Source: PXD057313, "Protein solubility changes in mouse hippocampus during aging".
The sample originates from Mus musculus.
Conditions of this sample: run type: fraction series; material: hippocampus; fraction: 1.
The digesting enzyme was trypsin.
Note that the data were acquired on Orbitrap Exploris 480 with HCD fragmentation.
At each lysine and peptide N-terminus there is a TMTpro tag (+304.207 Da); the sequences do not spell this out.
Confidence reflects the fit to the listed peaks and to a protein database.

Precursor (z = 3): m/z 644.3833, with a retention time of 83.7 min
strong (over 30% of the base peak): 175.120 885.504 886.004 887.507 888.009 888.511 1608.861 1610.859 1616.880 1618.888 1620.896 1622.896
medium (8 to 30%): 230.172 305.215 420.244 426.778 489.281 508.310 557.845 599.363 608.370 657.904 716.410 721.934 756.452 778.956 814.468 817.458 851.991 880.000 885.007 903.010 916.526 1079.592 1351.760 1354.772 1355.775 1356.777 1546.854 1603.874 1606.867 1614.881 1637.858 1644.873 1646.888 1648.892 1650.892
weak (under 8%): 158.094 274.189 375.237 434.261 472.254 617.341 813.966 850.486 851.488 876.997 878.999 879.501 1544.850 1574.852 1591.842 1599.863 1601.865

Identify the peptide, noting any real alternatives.
DKYVTVQNTVR, 0.99

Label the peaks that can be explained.
158.094 is y1-NH3; 175.120 is y1; 274.189 is y2; 305.215 is whole tag; 375.237 is y3; 420.244 is b1; 426.778 is b2++; 472.254 is y4-NH3; 489.281 is y4; 508.310 is b3++; 557.845 is b4++; 599.363 is b5-H2O++; 608.370 is b5++; 617.341 is y5; 657.904 is b6++; 716.410 is y6; 721.934 is b7++; 756.452 is y10++; 778.956 is b8++; 817.458 is y7; 916.526 is y8; 1079.592 is y9

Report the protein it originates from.
Acyl-coenzyme A thioesterase 9, mitochondrial (Acot9, Q9R0X4), residues 101 to 111 (not unique: other genes encoding it, 1).